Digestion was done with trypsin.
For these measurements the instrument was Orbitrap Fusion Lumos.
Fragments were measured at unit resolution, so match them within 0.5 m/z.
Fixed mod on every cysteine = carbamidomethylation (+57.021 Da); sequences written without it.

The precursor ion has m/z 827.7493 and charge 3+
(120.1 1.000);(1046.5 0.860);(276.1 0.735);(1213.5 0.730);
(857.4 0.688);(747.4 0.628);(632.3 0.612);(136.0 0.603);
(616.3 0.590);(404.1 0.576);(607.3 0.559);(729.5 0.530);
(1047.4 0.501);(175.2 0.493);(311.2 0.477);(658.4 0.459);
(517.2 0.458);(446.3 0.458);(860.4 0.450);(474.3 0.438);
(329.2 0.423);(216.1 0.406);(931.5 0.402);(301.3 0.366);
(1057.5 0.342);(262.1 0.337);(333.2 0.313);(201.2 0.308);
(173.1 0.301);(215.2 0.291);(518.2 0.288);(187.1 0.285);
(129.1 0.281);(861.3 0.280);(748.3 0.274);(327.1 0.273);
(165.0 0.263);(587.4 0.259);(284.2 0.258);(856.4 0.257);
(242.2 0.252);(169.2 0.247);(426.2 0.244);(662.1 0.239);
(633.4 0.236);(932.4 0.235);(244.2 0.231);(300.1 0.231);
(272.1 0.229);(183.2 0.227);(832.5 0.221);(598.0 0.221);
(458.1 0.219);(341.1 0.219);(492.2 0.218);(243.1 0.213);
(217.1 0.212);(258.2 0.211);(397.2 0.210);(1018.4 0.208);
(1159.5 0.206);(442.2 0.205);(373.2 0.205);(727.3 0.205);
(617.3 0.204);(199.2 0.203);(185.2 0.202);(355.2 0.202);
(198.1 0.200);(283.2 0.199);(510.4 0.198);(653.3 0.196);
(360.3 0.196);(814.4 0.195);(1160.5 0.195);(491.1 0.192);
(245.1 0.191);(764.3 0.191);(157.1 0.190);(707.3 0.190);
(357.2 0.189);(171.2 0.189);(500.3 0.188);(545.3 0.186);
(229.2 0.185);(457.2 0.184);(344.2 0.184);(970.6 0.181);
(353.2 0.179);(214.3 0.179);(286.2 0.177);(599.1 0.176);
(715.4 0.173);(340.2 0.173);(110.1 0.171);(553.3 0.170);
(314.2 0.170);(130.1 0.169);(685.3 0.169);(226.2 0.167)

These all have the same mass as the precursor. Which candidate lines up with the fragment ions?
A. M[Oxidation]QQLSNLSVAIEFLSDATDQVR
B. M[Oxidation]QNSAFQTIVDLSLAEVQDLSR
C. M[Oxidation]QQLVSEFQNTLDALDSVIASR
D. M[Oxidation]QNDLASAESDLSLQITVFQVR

M[Oxidation]QQLVSEFQNTLDALDSVIASR, listed as C. Matched b and y fragment ions: 6 for A, 6 for B, 16 for C and 5 for D.

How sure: 99%
Ions assigned: 120.1 [immonium F], 175.2 [y1+], 262.1 [y2+], 276.1 [b2+], 333.2 [y3+], 404.1 [b3+], 446.3 [y4+], 517.2 [b4+], 545.3 [y5+], 616.3 [b5+], 617.3 [b5+ isotope], 632.3 [y6+], 633.4 [y6+ isotope], 685.3 [b6-H2O+], 747.4 [y7+], 748.3 [y7+ isotope], 814.4 [b7-H2O+], 860.4 [y8+], 861.3 [y8+ isotope], 931.5 [y9+], 932.4 [y9+ isotope], 1018.4 [b18++], 1046.5 [y10+], 1047.4 [y10+ isotope], 1159.5 [y11+]